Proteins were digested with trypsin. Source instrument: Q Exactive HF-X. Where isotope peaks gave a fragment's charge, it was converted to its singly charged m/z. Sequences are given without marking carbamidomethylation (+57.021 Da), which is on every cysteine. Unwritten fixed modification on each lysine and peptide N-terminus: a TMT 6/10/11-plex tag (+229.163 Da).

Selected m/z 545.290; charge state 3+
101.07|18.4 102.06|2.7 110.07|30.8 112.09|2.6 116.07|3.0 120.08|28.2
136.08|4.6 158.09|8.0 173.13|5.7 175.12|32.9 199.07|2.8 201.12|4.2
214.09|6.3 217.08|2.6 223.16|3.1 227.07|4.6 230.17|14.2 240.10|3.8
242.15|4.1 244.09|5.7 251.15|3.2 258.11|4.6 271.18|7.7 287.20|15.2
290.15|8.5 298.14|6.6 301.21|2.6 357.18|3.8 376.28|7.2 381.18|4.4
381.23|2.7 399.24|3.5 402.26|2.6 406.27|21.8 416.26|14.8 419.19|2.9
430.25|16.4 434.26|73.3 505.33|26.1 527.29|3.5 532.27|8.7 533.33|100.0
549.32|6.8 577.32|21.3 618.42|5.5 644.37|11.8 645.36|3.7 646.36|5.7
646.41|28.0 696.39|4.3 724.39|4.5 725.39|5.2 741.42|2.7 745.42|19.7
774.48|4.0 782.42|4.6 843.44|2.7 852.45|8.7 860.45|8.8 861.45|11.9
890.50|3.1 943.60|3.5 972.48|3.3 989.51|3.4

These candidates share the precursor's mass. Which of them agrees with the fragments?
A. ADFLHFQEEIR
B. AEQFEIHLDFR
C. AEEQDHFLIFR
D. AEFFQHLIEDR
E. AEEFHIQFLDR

Option D: AEFFQHLIEDR.

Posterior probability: 0.99
Ion assignments: 175.12 y1, 110.07 imm. H, 120.08 imm. F, 577.32 b3, 101.07 imm. Q, 430.25 b2, 230.17 tag ion, 532.27 y4, 852.45 b5, 290.15 y2, 158.09 y1-NH3, 549.32 a3, 782.42 y6, 724.39 b4, 696.39 a4, 645.36 y5, 989.51 b6, 972.48 b6-NH3, 419.19 y3, 102.06 imm. E, 112.09 imm. R-NH3, 402.26 a2, 301.21 b1